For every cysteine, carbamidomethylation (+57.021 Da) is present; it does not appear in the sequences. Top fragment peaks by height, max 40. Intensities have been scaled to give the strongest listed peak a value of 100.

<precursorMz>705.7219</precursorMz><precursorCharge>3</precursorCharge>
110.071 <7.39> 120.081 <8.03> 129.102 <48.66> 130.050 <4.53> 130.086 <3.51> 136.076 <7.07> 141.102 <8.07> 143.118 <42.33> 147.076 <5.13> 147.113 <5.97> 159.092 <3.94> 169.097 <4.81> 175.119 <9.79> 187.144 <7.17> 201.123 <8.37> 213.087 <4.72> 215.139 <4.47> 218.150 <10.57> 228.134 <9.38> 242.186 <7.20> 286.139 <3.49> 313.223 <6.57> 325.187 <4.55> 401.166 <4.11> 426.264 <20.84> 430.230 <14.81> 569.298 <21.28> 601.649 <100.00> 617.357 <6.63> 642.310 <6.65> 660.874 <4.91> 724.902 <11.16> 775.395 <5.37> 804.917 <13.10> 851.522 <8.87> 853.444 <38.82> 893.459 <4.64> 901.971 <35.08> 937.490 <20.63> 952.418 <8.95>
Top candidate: LKAPPCGASPGLDGGPLRPVR (0.90)
Chemical formula: C92H155N29O26S
Precursor error: +0.9 ppm
Neutral mass: 2114.144 Da
Fragment matches: y1 (175.119), y8 (851.522), y8 2+ (426.264), y12 2+ (617.357), y13 2+ (660.874), y15 2+ (724.902), y16 2+ (804.917), y17 2+ (853.444), y18 2+ (901.971), y18 3+ (601.649), y19 2+ (937.490), b2 (242.186), b3 (313.223), y18-NH3 2+ (893.459), int. GLD (286.139), int. GGPL (325.187)

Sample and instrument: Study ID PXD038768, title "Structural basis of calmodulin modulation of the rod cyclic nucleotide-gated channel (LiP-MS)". Sample from Bos taurus. For digestion, trypsin was used. Data were collected with HCD fragmentation on Orbitrap Exploris 480.